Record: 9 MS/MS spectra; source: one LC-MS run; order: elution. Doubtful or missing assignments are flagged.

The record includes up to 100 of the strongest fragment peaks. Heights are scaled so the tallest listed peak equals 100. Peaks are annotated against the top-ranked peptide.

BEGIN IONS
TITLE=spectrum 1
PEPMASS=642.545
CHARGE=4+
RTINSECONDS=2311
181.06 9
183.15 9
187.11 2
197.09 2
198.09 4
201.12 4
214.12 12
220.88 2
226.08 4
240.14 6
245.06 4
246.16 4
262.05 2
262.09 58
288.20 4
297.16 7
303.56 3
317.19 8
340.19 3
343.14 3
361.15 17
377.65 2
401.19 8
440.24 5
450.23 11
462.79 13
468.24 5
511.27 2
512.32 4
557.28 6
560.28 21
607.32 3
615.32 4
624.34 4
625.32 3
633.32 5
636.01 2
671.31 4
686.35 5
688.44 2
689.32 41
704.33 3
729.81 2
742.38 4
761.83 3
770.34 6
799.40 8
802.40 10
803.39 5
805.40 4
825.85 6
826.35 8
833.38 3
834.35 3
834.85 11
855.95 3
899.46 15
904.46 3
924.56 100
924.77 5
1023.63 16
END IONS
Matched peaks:
* 246.16 = y2 +AR
* 317.19 = y3 +A
* 560.28 = y5 +NE
* 689.32 = y6 +E
* 802.40 = y7 +I
* 899.46 = y8 +P
* 450.23 = y8^2
* 633.32 = b5
* 770.34 = b13^2
* 834.85 = b14^2 +E
* 671.31 = y6-H2O
* 240.14 = b2-H2O
* 468.24 = b4-H2O
* 615.32 = b5-H2O
* 686.35 = b6-H2O
* 825.85 = b14-H2O^2
* 826.35 = b14-NH3^2
* 340.19 = internal EPI
Proposed peptide: Q(deam)KDIFAM(ox)DDKSENEPIENEAAR - strong, 85%; other - very weak, 15%
Elemental formula: C106H167N29O43S
Monoisotopic mass: 2566.1493 Da
Residues the ladder does not order: Q1-F5, A6-N13, N18-E19, A21-R22

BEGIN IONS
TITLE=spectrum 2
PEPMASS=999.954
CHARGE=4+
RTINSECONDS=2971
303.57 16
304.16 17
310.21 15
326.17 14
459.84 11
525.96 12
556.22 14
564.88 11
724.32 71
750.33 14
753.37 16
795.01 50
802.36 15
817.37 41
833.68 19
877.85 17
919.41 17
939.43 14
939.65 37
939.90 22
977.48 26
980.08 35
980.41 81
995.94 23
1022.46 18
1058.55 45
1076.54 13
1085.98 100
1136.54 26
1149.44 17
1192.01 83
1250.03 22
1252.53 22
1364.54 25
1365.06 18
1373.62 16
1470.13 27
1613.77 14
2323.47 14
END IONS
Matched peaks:
* 304.16 = y2 +ER
* 1085.98 = y19^2
* 724.32 = y19^3
* 1192.01 = y21^2 +PD
* 795.01 = y21^3
* 1364.54 = y24^2 +DDD
* 980.08 = y26^3 +PL
* 1058.55 = b10
* 1613.77 = b15
* 310.21 = internal PIV
* 326.17 = internal DPL
* 556.22 = internal PLDDD
* 980.41 = y26^3 isotope
Proposed peptide: KIPIVSSM(ox)ADPLDDDPDPDEGRLEGSEQNSHMAEER as its M+1 isotope - weak, 60%; other - weak, 40%

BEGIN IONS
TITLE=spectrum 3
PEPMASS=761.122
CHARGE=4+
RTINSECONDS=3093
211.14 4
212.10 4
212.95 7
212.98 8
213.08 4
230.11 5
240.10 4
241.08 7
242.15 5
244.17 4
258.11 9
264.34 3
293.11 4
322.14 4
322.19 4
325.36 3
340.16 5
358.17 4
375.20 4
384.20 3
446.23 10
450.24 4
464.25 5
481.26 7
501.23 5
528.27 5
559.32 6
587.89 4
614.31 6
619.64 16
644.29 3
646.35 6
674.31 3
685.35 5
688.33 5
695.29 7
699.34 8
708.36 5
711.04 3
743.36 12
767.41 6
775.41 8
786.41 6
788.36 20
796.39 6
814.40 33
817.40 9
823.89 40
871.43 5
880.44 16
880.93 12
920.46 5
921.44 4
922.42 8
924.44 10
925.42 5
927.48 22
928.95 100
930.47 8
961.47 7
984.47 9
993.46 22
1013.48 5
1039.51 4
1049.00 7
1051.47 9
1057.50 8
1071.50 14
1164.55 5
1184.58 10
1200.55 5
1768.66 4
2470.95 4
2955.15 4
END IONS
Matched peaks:
* 375.20 = y3 +AER
* 446.23 = y4 +A
* 559.32 = y5 +L
* 646.35 = y6 +S
* 961.47 = y9 +GEE
* 688.33 = y12^2 +REE
* 788.36 = y14^2 +AE
* 823.89 = y15^2 +A
* 880.44 = y16^2 +L
* 928.95 = y17^2 +P
* 619.64 = y17^3
* 993.46 = y18^2 +E
* 1057.50 = y19^2 +Q
* 501.23 = b5
* 614.31 = b6 +L
* 743.36 = b7 +E
* 814.40 = b8 +A
* 927.48 = b9 +I
* 464.25 = b9^2
* 528.27 = b10^2 +Q
* 1184.58 = b11 +E
* 358.17 = y3-NH3
* 871.43 = y16-H2O^2
* 984.47 = y18-H2O^2
* 1049.00 = y19-NH3^2
* 796.39 = b8-H2O
* 211.14 = internal PL
* 230.11 = internal QE-CO
* 240.10 = internal QE-H2O
* 242.15 = internal IQ
* 258.11 = internal QE
Proposed peptide: GGEEKLEAIQEPLAAEREEGEESLAAER as its M+1 isotope - very strong, 99%
Elemental formula: C126H206N36O51
Monoisotopic mass: 3039.4633 Da
Residues the ladder does not order: G1-K5, A15-E16, R17-E19, G20-E22, A26-R28

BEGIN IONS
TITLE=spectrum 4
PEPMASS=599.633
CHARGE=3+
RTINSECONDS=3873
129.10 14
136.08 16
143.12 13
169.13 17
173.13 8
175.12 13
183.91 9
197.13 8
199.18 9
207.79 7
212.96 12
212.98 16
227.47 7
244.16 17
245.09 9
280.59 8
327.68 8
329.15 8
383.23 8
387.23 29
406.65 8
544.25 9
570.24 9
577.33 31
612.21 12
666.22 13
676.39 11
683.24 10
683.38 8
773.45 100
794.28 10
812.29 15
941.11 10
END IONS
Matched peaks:
* 175.12 = y1 +R
* 577.33 = y5
* 676.39 = y6 +V
* 773.45 = y7 +P
* 387.23 = y7^2
* 612.21 = b5
* 683.24 = b6 +A
* 812.29 = b7 +E
* 666.22 = b6-NH3
* 794.28 = b7-H2O
* 169.13 = internal VP-CO
* 197.13 = internal VP
Proposed peptide: QGC(triox)FQAEIVPVTTTVR - very weak, 35%; other - moderate, 65%

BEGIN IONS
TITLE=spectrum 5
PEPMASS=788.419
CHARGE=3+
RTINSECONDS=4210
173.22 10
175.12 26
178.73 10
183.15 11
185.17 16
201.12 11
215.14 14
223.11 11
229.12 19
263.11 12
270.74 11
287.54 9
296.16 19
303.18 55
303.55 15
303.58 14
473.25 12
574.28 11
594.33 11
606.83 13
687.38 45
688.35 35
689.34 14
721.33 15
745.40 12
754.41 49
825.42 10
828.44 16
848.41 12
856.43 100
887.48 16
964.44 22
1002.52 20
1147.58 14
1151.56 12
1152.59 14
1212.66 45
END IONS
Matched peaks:
* 175.12 = y1 +R
* 303.18 = y2 +Q
* 687.38 = y6
* 1002.52 = y9 +DTV
* 1212.66 = y11 +PL
* 606.83 = y11^2
* 754.41 = y14^2 +PPT
* 263.11 = b2 +(fo)-PH
* 473.25 = b4 +PL
* 856.43 = b9
* 745.40 = y14-H2O^2
* 828.44 = a9
* 201.12 = internal TV
* 215.14 = internal LT
* 229.12 = internal LD
* 296.16 = internal PPT
Proposed peptide: (fo)-PHPLTGGPAPPTPLDTVGLVDQR - weak, 40%; other - weak, 60%

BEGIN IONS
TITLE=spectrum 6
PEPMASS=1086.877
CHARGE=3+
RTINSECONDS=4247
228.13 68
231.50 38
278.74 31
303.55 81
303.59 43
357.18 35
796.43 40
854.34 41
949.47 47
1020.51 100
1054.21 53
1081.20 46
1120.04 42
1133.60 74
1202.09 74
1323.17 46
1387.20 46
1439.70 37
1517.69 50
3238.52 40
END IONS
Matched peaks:
* 949.47 = y7
* 1020.51 = y8 +A
* 1133.60 = y9 +L
* 1120.04 = y18^2
* 228.13 = b2 +VQ
* 357.18 = b3 +E
Proposed peptide: VQEQELKYEFEQDLSEKLAEQELQFR as its M+2 isotope - weak, 60%; other - weak, 40%

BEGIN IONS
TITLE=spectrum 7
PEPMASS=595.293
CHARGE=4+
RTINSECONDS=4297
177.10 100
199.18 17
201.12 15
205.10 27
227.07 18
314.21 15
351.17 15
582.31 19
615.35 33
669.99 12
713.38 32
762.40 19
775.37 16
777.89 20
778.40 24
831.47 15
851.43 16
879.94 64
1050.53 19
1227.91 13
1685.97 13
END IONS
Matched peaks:
* 775.37 = y6
* 1050.53 = y8 +FK
* 582.31 = y9^2 +I
* 713.38 = y11^2 +YV
* 777.89 = y12^2 +E
* 851.43 = y13^2 +F
* 879.94 = y14^2 +G
* 205.10 = b2 +GF
* 177.10 = a2
Proposed peptide: GFEDGLGFEYVIFKNNDEKR as its M+1 isotope - strong, 90%
Elemental formula: C108H157N27O34
Monoisotopic mass: 2376.1386 Da
Residues the ladder does not order: G1-F2, E3-L6, Y10-V11, F13-K14, N15-R20

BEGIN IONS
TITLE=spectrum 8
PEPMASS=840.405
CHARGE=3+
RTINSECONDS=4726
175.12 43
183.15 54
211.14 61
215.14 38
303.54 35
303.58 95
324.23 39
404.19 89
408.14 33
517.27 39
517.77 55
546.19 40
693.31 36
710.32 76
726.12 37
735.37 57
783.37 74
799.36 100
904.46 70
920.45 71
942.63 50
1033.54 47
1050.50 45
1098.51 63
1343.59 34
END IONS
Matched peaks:
* 783.37 = y7
* 1098.51 = y10 +DTV
* 1343.59 = y12 +NM
* 710.32 = b6
* 920.45 = b8 +PI
* 1033.54 = b9 +I
* 324.23 = internal IPI
Proposed peptide: QM(ox)YTGIPIIAANMDTVGTFEMAK as its M+1 isotope - strong, 90%
Elemental formula: C110H176N26O35S3
Monoisotopic mass: 2517.1954 Da
Residues the ladder does not order: Q1-I6, P7-I8, N12-M13, D14-V16, G17-K23

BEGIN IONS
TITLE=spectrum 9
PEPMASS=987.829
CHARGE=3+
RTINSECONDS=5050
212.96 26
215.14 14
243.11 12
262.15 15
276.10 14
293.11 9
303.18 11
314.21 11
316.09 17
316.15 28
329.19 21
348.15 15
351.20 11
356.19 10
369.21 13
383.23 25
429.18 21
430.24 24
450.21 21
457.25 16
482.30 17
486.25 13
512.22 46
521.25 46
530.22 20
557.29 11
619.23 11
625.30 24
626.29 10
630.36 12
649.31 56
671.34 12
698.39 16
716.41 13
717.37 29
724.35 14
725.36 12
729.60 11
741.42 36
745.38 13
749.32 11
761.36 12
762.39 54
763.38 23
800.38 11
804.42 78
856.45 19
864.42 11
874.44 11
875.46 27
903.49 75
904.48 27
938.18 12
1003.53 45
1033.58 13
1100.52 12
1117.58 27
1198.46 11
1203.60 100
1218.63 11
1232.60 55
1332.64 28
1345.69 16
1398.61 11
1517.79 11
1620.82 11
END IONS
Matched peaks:
* 329.19 = y3 +GPR
* 430.24 = y4 +T
* 630.36 = y6 +TV
* 804.42 = y8 +SS
* 903.49 = y9 +V
* 1117.58 = y11 +DV
* 1232.60 = y12 +D
* 1345.69 = y13 +L
* 1620.82 = y15 +M(ox)Q
* 316.15 = b3 +SVE
* 557.29 = b5 +IQ
* 856.45 = b8 +N(deam)AL
Proposed peptide: SVEIQN(deam)ALGSDIIM(ox)QLDDVVSSTVTGPR - moderate, 75%; SVEIQNALGSDIIM(ox)Q(deam)LDDVVSSTVTGPR - very weak, 5%; SVEIQNALGSDIIM(ox)QLDDVVSSTVTGPR as its M+1 isotope - very weak, 5%
A deamidated peptide is hard to tell from a heavier isotope of the unmodified one.

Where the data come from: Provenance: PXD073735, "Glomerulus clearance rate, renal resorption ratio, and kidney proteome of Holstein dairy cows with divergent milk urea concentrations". In terms of species, the sample is from Bos taurus. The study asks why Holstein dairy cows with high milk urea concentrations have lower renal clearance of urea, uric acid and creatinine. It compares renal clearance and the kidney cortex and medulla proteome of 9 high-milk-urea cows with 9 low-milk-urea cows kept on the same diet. Sample conditions: strain: German Holstein; material: kidney cortex and medulla; medium: total mixed ration, 15% crude protein. Protease: trypsin. Instrument of acquisition: Q Exactive HF.